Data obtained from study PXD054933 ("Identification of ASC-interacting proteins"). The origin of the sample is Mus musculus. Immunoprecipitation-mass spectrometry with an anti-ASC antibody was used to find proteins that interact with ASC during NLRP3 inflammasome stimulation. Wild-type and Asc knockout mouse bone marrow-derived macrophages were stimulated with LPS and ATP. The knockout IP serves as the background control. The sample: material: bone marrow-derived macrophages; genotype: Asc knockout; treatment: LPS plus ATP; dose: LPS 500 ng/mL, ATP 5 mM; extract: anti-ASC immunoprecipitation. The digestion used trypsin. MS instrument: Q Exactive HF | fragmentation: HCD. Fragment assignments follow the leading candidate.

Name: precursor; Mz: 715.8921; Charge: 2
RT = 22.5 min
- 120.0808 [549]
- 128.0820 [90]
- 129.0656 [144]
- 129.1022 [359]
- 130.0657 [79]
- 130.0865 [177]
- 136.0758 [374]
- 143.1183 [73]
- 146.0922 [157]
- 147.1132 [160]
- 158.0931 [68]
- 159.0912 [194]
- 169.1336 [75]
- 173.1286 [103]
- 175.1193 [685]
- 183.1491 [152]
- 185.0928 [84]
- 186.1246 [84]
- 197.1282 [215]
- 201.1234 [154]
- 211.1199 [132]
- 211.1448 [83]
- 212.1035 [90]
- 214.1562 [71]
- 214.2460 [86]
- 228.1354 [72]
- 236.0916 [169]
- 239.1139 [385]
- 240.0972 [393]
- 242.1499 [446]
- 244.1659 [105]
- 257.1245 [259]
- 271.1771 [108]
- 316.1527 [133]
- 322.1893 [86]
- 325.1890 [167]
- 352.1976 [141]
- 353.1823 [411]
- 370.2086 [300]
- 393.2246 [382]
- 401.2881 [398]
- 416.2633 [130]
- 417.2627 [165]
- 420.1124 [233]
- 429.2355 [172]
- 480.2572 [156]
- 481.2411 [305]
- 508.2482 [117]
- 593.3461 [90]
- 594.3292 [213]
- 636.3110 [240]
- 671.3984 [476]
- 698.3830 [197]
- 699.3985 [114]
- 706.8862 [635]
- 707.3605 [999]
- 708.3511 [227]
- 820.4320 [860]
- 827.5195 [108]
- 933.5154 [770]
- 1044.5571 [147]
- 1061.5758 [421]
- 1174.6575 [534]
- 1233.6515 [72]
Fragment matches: 175.12 -> y1; 322.19 -> y2; 393.22 -> y3; 508.25 -> y4; 636.31 -> y5; 820.43 -> y7; 933.52 -> y8; 1061.58 -> y9; 1174.66 -> y10; 257.12 -> b2; 370.21 -> b3; 158.09 -> y1-NH3; 1044.56 -> y9-NH3; 239.11 -> b2-H2O; 240.10 -> b2-NH3; 352.20 -> b3-H2O; 353.18 -> b3-NH3; 480.26 -> b4-H2O; 481.24 -> b4-NH3; 593.35 -> b5-H2O; 594.33 -> b5-NH3; 706.89 -> parent-H2O++; 214.16 -> internal QL-CO; 242.15 -> internal QL; 120.08 -> immonium F
Candidate: QQLQLLAQDAFR (0.99)
Mods: none; Elemental formula: C63H103N19O19; Calculated monoisotopic mass: 1429.7678 Da; Precursor error: +1.3 ppm; Intensity explained: 55%; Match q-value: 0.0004; Protein match: Death domain-associated protein 6 (Daxx, O35613)